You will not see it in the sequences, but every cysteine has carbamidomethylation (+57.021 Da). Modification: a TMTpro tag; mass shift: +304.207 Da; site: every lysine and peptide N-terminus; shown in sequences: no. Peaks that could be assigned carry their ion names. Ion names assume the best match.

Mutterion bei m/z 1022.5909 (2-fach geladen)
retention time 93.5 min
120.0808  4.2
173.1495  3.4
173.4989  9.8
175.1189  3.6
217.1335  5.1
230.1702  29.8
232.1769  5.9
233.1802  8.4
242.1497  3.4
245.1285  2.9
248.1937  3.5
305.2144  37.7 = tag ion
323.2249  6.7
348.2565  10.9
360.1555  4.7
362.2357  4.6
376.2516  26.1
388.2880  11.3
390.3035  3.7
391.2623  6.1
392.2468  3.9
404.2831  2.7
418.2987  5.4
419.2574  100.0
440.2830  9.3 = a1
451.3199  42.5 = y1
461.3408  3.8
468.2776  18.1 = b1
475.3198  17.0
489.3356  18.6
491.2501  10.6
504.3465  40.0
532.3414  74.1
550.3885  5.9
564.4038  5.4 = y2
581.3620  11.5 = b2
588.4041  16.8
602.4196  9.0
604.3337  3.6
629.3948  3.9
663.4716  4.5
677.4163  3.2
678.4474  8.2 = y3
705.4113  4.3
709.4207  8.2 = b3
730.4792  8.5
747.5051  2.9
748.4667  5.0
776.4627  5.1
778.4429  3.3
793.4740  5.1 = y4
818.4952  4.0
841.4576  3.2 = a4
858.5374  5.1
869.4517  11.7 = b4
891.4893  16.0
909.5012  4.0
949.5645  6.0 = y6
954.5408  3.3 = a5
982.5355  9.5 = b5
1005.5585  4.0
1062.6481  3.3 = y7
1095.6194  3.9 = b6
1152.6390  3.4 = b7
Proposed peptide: YLQCILGVDNIK (0.99)
PTMs: only the fixed ones | Mass error: -0.6 ppm | Backbone bonds with an ion: 11 of 11 | Measured neutral mass: 2043.167 Da

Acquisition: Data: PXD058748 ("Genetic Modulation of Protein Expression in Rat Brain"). Material from Rattus norvegicus was analysed. Protein digestion was performed with trypsin. How were the spectra acquired? On Orbitrap Fusion, using HCD.